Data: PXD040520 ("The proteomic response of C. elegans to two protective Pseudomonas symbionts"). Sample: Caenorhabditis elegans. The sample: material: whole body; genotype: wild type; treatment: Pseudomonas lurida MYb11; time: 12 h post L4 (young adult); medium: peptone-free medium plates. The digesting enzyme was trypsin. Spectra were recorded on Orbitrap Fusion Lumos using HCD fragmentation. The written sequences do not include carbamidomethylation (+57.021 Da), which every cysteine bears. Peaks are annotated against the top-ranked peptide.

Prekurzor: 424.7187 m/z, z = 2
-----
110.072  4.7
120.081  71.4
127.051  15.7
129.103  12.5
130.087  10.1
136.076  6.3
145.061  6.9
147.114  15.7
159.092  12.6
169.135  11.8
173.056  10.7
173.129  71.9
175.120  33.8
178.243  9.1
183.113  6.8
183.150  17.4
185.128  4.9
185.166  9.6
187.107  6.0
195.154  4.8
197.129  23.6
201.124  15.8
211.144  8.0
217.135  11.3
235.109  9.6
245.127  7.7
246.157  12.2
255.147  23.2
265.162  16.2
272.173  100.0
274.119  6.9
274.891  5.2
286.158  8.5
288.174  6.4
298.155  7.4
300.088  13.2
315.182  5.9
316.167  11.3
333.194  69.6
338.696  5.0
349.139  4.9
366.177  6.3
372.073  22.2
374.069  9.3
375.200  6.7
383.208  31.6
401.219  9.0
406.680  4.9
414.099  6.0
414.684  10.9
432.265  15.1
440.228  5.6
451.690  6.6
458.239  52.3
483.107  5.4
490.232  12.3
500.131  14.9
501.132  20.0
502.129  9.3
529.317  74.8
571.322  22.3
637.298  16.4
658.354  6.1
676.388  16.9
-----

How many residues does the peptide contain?
7 residues in total.

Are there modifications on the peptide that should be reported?
Negative.

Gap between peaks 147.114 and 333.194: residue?
It works out to 186.080, which fits tryptophan (W) (residue mass 186.079).

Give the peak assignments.
147.11	y1
333.19	y2
432.27	y3
529.32	y4
265.16	y4^2+
676.39	y5
338.70	y5^2+
173.06	b2
129.10	y1-H2O
130.09	y1-NH3
315.18	y2-H2O
316.17	y2-NH3
145.06	a2
383.21	internal PVW
120.08	imm F
159.09	imm W

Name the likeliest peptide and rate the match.
GDFPVWK
Match confidence: confident
Alternative assignments: none found

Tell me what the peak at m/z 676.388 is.
The peak at m/z 676.388 belongs to y5, i.e. the last 5 residues (FPVWK), charge 1+.